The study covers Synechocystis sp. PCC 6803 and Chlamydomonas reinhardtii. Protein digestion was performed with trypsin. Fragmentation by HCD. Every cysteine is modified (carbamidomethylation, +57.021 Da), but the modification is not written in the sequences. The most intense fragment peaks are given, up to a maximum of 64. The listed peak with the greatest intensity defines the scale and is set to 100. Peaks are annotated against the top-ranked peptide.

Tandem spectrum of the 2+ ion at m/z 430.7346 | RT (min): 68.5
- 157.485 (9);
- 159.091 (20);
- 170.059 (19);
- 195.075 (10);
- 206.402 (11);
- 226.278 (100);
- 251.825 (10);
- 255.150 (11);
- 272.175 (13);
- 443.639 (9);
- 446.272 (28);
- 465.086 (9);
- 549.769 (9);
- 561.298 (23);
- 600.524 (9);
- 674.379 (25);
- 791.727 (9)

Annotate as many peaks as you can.
immonium W = 159.091; a2 = 272.175; y4 = 446.272; y5 = 561.298; y6 = 674.379

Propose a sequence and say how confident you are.
WLDIGTR
Estimated probability: 98%

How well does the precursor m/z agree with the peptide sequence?
Computed m/z 430.7349, giving -0.6 ppm error.

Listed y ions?
y4, y5 and y6.